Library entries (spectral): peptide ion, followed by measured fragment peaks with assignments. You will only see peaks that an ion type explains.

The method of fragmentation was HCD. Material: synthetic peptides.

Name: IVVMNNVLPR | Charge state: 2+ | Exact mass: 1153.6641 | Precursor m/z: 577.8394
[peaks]
[175.119]=0.04 <y1>
[185.165]=0.54 <a2>
[203.121]=0.06 <internal VM-CO>
[213.160]=0.62 <b2>
[231.116]=0.04 <internal VM>
[272.172]=0.32 <y2>
[312.228]=0.19 <b3>
[385.256]=0.17 <y3>
[422.230]=0.04 <y7++>
[459.200]=0.03 <internal VMNN>
[471.763]=0.09 <y8++>
[484.325]=0.08 <y4>
[569.330]=0.03 <prec-NH3++>
[598.368]=0.11 <y5>
[654.322]=0.04 <b6-NH3>
[712.410]=0.39 <y6>
[753.400]=0.03 <b7-NH3>
[770.425]=0.03 <b7>
[826.427]=0.02 <y7-NH3>
[843.451]=0.58 <y7>
[925.491]=0.04 <y8-NH3>
[942.520]=1.00 <y8>
[1041.591]=0.09 <y9>
Confidence: 0.99

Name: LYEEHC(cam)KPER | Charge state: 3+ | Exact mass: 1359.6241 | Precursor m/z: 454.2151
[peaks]
[102.055]=0.03 <Imm-E>
[110.071]=0.47 <Imm-H>
[112.087]=0.03 <Imm-R-NH3>
[136.076]=1.00 <Imm-Y>
[175.119]=0.39 <y1>
[227.104]=0.03 <internal PE>
[239.113]=0.03 <internal EH-CO>
[249.098]=0.12 <internal EH-H2O>
[249.160]=0.33 <a2>
[265.118]=0.20 <internal YE-CO>
[267.108]=0.14 <internal EH>
[289.133]=0.10 <internal C(cam)K>
[293.113]=0.15 <internal YE>
[298.096]=0.12 <internal HC(cam)>
[304.161]=0.03 <y2>
[345.173]=0.03 <y5++>
[378.142]=0.15 <internal EEH-H2O>
[384.188]=0.13 <y3-NH3>
[396.149]=0.08 <internal EEH>
[401.214]=0.67 <y3>
[409.127]=0.04 <internal EHC(cam)-H2O>
[413.703]=0.58 <y6++>
[426.193]=0.06 <internal HC(cam)K>
[427.142]=0.04 <internal EHC(cam)>
[469.218]=0.15 <y7-H2O++>
[478.224]=0.10 <y7++>
[512.284]=0.03 <y4-NH3>
[529.309]=0.38 <y4>
[533.741]=0.23 <y8-H2O++>
[542.744]=0.15 <y8++>
[556.182]=0.03 <internal EEHC(cam)>
[559.214]=0.06 <internal YEEH>
[624.278]=0.20 <y9++>
[689.339]=0.83 <y5>
[826.399]=0.28 <y6>
[938.421]=0.03 <y7-NH3>
[955.440]=0.16 <y7>
[1084.475]=0.05 <y8>
Confidence: 0.99